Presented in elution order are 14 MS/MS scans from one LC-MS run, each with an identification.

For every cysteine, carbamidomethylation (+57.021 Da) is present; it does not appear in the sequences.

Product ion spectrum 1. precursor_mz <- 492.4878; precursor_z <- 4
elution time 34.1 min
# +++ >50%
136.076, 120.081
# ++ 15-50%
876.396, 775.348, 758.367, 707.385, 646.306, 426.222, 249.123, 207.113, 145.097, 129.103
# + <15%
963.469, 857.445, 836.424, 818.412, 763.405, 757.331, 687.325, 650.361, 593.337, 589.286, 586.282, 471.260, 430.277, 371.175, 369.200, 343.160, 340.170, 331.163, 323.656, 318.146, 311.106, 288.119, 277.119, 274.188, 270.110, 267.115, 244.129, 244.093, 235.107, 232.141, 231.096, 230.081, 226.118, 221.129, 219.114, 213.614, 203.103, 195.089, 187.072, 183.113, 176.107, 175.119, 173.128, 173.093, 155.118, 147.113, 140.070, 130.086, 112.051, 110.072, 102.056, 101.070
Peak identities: y1 +R 175.119, y2 +G 232.141, y3 +H 369.200, y4 +G 426.222, y4++ 213.614, y5 +Y 589.286, y6 +G 646.306, y6++ 323.656, y7 +E 775.348, y8 +T 876.396, b2 +TA 173.093, b3 +D 288.119, b7 687.325, b8 +A 758.367, b9 +V 857.445, y7-H2O 757.331, b3-H2O 270.110, b8-NH3++ 371.175, a2 145.097, int(AD) 187.072, int(GH) 195.089, int(TE-CO) 203.103, int(SF-CO) 207.113, int(FT-CO) 221.129, int(TE) 231.096, int(SF) 235.107, int(DGA) 244.093, int(DK) 244.129, int(FT) 249.123, int(VDGA) 343.160, E immonium 102.056, H immonium 110.072, F immonium 120.081, Y immonium 136.076
Proposed peptides:
* TADKVDGAVSFTEGYGHGR (0.99)
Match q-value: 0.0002

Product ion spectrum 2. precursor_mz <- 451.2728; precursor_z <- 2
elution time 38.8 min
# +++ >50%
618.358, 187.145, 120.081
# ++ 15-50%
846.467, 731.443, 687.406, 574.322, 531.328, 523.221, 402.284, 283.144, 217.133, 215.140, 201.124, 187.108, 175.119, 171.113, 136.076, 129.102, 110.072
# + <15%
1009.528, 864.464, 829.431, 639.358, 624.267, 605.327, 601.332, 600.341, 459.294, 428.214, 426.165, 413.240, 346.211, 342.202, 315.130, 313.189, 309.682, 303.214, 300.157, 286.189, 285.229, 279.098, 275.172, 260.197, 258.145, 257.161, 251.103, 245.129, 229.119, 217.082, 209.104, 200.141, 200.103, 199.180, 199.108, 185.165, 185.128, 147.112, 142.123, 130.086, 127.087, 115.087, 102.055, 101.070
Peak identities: y1 +K 147.112, y2 +Q 275.172, y3 +A 346.211, y4 +L 459.294, y5 +D 574.322, y6 +I 687.406, b2 +TL 215.140, y1-H2O 129.102, y1-NH3 130.086, y2-H2O 257.161, y2-NH3 258.145, a2 187.145, int(DLA) 300.157, int(LAQ) 313.189, int(LID) 342.202, int(IDLA) 413.240, int(DLAQ) 428.214, Q immonium 101.070
Proposed peptides:
* TLIDLAQK (0.99)
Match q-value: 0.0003
Likely interfering peptide: TPFYDISEVKR/3 at m/z 452.24, with y1 175.119, b2 199.108, y2 303.214, y3 402.284, y4 531.328, y5 618.358, b5 624.267, y6 731.443, y7 846.467, y8 1009.528

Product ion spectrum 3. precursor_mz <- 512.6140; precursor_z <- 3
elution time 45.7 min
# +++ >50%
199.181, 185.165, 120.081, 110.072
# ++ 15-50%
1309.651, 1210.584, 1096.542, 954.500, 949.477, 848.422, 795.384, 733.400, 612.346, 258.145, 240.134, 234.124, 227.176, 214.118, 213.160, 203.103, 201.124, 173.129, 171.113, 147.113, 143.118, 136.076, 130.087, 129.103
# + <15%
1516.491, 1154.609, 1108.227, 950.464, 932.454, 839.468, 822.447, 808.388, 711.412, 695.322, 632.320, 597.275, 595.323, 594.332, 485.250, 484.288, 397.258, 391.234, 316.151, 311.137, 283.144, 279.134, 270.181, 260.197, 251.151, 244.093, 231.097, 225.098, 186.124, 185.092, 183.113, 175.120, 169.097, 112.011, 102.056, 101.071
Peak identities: y1 +K 147.113, y3 +PF 391.234, y6 +GRE 733.400, y7 +D 848.422, y8 +T 949.477, y9 +F 1096.542, y10 +N 1210.584, y11 +V 1309.651, b2 +II 227.176, y1-H2O 129.103, y1-NH3 130.087, y8-NH3 932.454, a2 199.181, E immonium 102.056, F immonium 120.081
Proposed peptides:
* IIVNFTDGREPFK (0.99)
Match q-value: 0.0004
Likely interfering peptide: LVGLSIDQVQSHLK/3 at m/z 512.96, with b2 213.160, y2 260.197, b3 270.181, y3 397.258, y4 484.288, y5 612.346, y6 711.412, y7 839.468, y8 954.500, y10 1154.609

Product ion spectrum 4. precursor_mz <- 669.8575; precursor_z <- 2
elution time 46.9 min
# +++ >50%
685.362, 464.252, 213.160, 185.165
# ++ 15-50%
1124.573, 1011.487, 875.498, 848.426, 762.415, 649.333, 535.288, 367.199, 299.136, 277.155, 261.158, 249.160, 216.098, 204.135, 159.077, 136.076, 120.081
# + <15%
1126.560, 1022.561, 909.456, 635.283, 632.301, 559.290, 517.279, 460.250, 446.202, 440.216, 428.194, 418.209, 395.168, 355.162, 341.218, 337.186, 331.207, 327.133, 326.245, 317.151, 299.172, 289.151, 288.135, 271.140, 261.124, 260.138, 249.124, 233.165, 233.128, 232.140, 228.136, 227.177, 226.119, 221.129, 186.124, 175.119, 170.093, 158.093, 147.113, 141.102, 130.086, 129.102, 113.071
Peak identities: y1 +K 147.113, y2 +G 204.135, y3 +Y 367.199, y4 +P 464.252, y5 +A 535.288, y6 +N 649.333, y7 +L 762.415, y8 +L 875.498, y9 +F 1022.561, b2 +TG 159.077, b3 +G 216.098, y1-H2O 129.102, y1-NH3 130.086, y2-H2O 186.124, y6-NH3 632.301, b4-H2O 299.136, b5-H2O 446.202, b6-H2O 559.290, int(TF-CO) 221.129, int(LL) 227.177, int(LN) 228.136, int(PY-CO) 233.128, int(FL-CO) 233.165, int(TF) 249.124, int(PY) 261.124, int(FL) 261.158, int(LNA) 299.172, int(LLN) 341.218, F immonium 120.081, Y immonium 136.076
Proposed peptides:
* TGGTFLLNAPYGK (0.99)
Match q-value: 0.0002
Likely interfering peptide: LVIYYPQEVGR/2 at m/z 668.87, with y1 175.119, b2 213.160, y2 232.140, b3 326.245, y3 331.207, y4 460.250, y6 685.362, y7 848.426, y8 1011.487, y9 1124.573

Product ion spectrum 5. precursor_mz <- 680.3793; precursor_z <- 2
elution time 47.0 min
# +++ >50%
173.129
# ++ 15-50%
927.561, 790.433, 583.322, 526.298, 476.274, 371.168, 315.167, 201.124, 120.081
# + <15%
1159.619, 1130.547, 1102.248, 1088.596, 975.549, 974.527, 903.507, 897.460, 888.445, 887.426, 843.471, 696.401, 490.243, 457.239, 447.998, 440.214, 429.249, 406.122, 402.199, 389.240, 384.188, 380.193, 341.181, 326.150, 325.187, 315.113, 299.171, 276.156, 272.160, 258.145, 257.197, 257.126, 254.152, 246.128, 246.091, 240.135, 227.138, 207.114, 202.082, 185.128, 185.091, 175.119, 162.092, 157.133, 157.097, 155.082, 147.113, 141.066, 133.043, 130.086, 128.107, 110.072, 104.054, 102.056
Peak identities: y1 +K 147.113, y2 +E 276.156, y3 +I 389.240, y4 +S 476.274, y7 +SNI 790.433, y8 +I 903.507, y10 +NA 1088.596, y11 +A 1159.619, b2 +SI 201.124, b3 +A 272.160, b5 +NA 457.239, y1-NH3 130.086, y2-H2O 258.145, b3-H2O 254.152, b5-NH3 440.214, a2 173.129, int(IA-CO) 157.133, int(IA) 185.128, int(SN) 202.082, int(ANA) 257.126, int(IAN) 299.171, int(ISN) 315.167, int(SNIS) 402.199, E immonium 102.056
Proposed peptides:
* SIANAISNISIEK (0.99)
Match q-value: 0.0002
Likely interfering peptide: MNCIFLGPPGAGK/2 at m/z 681.34, with b2 246.091, b3 406.122, y5 429.249, y6 526.298, y7 583.322, y8 696.401, y9 843.471

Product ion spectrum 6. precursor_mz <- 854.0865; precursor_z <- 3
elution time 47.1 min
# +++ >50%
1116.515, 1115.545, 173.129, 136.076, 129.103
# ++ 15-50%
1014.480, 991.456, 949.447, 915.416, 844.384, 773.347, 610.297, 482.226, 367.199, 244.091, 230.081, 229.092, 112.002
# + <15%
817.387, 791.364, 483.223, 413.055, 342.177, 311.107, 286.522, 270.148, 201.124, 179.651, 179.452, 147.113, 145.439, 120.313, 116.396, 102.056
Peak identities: y1 +K 147.113, y3 +GY 367.199, y4 +D 482.226, y6 +YQ 773.347, y7 +A 844.384, y8 +A 915.416, y9 +V 1014.480, y10 +T 1115.545, y20++ 1116.515, b2 +SI 201.124, b7 817.387, b9 +SS 991.456, y1-H2O 129.103, a2 173.129, int(NN) 229.092, int(QD) 244.091, int(INN) 342.177, E immonium 102.056, Y immonium 136.076
Proposed peptides:
* SIKETEESSINNITVAAYQDGYK (0.99)
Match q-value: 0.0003

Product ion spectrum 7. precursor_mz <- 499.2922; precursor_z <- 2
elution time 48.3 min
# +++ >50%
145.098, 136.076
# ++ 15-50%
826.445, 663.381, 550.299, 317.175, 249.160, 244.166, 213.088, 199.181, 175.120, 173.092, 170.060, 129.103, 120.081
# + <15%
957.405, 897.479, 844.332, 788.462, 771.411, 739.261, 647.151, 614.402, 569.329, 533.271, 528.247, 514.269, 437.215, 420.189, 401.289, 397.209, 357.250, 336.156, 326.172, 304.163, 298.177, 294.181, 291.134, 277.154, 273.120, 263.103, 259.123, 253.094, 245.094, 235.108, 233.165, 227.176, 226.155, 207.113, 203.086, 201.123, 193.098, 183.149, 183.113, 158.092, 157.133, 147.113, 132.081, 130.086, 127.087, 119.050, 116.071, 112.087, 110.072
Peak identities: y1 +K 147.113, y2 +P 244.166, y3 +I 357.250, y5 +PD 569.329, y7 +AM 771.411, b2 +LL 227.176, y1-H2O 129.103, y1-NH3 130.086, y2-H2O 226.155, a2 199.181
Proposed peptides:
* LLAMPDIPK (0.90)
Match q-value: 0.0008
Likely interfering peptide: TAYLLFDR/2 at m/z 499.77, with b2 173.092, y1 175.120, b3 336.156, y3 437.215, y4 550.299, y5 663.381, y6 826.445, y7 897.479

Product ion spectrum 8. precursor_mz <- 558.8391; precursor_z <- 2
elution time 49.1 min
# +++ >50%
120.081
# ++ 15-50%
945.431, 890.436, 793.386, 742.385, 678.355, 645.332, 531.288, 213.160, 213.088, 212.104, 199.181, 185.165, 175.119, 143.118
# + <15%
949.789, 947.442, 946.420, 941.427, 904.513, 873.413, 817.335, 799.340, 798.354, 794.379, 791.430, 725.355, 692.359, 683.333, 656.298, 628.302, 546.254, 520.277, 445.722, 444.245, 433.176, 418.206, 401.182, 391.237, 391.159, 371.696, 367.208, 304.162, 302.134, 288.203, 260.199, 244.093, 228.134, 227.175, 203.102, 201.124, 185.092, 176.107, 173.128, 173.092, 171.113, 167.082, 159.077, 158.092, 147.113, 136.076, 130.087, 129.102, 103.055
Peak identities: y1 +K 147.113, y2 +I 260.199, y3 +M 391.237, y4 +E 520.277, y6 +TA 692.359, y7 +V 791.430, y8 +L 904.513, b2 +IV 213.160, y1-H2O 129.102, y1-NH3 130.087, y8-NH3++ 444.245, a2 185.165
Proposed peptides:
* IVLVTAEMIK (0.99)
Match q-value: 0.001
Likely interfering peptide: IIPDFNELR/2 at m/z 558.81, with y1 175.119, b2 227.175, y2 288.203, y4 531.288, y5 678.355, y6 793.386, y7 890.436

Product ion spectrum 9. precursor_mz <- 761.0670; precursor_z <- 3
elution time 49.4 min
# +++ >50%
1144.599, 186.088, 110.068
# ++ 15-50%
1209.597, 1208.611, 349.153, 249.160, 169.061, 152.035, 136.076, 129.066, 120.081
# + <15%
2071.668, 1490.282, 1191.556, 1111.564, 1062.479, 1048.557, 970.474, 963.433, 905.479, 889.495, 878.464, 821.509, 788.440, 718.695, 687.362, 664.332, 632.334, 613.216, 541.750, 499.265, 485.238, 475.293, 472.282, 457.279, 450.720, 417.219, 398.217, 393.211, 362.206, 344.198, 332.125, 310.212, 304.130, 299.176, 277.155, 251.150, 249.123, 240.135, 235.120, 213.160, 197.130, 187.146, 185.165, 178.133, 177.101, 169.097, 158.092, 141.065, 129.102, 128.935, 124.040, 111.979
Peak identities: y3 +M(ox)VK 393.211, y8++ 485.238, y10 +AA 1111.564, y11 +P 1208.611, y18++ 1048.557, b2 +GQ 186.088, b3 +Y 349.153, y1-H2O 129.102, y12-H2O++ 664.332, b2-NH3 169.061, b3-NH3 332.125, a2 158.092, int(PA) 169.097, int(PV) 197.130, int(HP) 235.120, int(PAA) 240.135, int(TF) 249.123, int(YL-CO) 249.160, int(IH) 251.150, int(YL) 277.155, int(ITF-H2O) 344.198, int(ITF) 362.206, int(FIH) 398.217, int(LITF) 475.293, int(TFIH) 499.265, F immonium 120.081, Y immonium 136.076
Proposed peptides:
* GQYLITFIHPAAPVNHEM(ox)VK (0.90)
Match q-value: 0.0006

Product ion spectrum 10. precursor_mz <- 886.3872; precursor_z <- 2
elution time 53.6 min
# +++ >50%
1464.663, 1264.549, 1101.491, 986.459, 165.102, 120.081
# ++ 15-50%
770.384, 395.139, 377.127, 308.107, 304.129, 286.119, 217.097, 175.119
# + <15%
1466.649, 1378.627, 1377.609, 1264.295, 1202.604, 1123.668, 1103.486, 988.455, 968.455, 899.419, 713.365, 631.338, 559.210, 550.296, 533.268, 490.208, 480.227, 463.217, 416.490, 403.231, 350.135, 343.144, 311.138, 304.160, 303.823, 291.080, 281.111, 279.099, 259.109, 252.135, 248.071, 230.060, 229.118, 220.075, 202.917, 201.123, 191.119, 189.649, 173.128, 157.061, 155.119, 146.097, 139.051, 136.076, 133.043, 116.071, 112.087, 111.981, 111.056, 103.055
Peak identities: y1 +R 175.119, y2 +E 304.160, y3 +V 403.231, y4 +F 550.296, y5 +Y 713.365, y6 +G 770.384, y7 +E 899.419, y8 +S 986.459, y9 +D 1101.491, y10 +Y 1264.549, y12 +SI 1464.663, b2 +FC 308.107, b3 +S 395.139, y4-NH3 533.268, y8-H2O 968.455, b3-H2O 377.127, b4-H2O 490.208, int(SI-CO) 173.128, int(SI) 201.123, int(CS-CO) 220.075, int(VE) 229.118, int(CS-H2O) 230.060, int(CS) 248.071, int(YD) 279.099, int(YF) 311.138, int(EGY) 350.135, R-NH3 immonium 112.087, F immonium 120.081, C(cam) immonium 133.043, Y immonium 136.076
Proposed peptides:
* FCSIYDSEGYFVER (0.99)
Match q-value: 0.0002

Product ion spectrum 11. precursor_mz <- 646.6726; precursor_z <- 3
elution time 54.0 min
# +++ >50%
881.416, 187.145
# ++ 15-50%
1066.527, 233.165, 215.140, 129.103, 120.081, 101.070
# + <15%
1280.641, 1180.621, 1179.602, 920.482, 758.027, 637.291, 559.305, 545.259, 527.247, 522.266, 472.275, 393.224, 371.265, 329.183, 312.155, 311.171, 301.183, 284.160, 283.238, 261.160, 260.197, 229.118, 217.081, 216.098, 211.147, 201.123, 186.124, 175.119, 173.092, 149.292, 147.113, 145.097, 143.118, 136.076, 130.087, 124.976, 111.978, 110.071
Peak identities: y1 +R 175.119, y3 +AF 393.224, y4 +E 522.266, y5 +D 637.291, y7 +PF 881.416, y9 +GK 1066.527, y10 +I 1179.602, y11 +T 1280.641, b2 +TI 215.140, b3-H2O 312.155, a2 187.145, int(GK) 186.124, int(ID-CO) 201.123, int(NT) 216.098, int(DT) 217.081, int(ID) 229.118, int(TLN-H2O) 311.171, int(TLN) 329.183, F immonium 120.081
Proposed peptides:
* TIDTLNTIGKPFDEAFR (0.98)
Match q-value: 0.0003

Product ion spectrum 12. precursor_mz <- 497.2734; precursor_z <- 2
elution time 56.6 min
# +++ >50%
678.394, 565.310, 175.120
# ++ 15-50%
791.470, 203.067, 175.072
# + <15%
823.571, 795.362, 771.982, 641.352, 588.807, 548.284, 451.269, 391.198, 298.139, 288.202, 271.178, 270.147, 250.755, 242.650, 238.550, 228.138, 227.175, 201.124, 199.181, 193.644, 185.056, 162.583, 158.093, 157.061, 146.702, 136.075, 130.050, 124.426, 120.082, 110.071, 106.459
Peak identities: y1 +R 175.120, y2 +L 288.202, y3 +Y 451.269, y4 +N 565.310, y5 +I 678.394, y6 +L 791.470, b2 +DS 203.067, y1-NH3 158.093, y2-NH3 271.178, y4-NH3 548.284, b2-H2O 185.056, b3-H2O 298.139, a2 175.072, int(LI-CO) 199.181, int(SL) 201.124, int(LI) 227.175, int(INY) 391.198, Y immonium 136.075
Proposed peptides:
* DSLINYLR (0.90)
* DSLLNYLR (0.05)
These differ only by I and L, which have the same mass.

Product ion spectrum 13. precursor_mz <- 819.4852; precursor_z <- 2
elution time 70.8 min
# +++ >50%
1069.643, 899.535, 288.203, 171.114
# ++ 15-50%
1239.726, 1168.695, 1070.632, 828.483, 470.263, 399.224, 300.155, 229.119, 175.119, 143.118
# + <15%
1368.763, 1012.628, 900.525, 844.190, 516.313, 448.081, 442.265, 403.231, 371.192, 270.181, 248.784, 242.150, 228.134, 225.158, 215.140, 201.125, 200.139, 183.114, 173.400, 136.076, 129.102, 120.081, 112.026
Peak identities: y1 +R 175.119, y2 +L 288.203, y3 +D 403.231, y4 +I 516.313, y7 +AQL 828.483, y8 +A 899.535, y9 +I 1012.628, y10 +G 1069.643, y11 +V 1168.695, y12 +A 1239.726, y13 +E 1368.763, b2 +AV 171.114, b3 +V 270.181, b4 +E 399.224, b5 +A 470.263, a2 143.118, a5 442.265, int(VE-CO) 201.125, int(AVG) 228.134, int(VE) 229.119, int(QL) 242.150, int(VEA) 300.155
Proposed peptides:
* AVVEAVGIAAQLIDLR (0.99)
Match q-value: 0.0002

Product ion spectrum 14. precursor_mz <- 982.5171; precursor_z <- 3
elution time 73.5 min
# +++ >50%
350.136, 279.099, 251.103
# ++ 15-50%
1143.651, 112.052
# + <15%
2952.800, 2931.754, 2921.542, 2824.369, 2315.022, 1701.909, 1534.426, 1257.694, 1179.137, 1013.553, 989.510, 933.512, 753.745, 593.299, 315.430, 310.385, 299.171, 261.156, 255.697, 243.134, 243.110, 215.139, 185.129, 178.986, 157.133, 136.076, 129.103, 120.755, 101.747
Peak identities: y2 +NK 261.156, y5 +NAF 593.299, y8 +NLL 933.512, y10 +PI 1143.651, y11 +N 1257.694, b2 +DY 279.099, b3 +A 350.136, y1-H2O 129.103, a2 251.103, int(AI-CO) 157.133, int(AI) 185.129, int(IE-CO) 215.139, int(QN) 243.110, int(IE) 243.134, int(GLQ) 299.171, Y immonium 136.076
Proposed peptides:
* DYAIEAAGLQNVSDLKNPINLLNAFNK (0.90)
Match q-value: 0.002

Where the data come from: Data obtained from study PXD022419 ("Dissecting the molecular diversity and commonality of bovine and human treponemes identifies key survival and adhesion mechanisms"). Experimental condition: organism: Treponema pedis; material: cell pellet. For digestion, trypsin was used. The spectra were recorded on Q Exactive.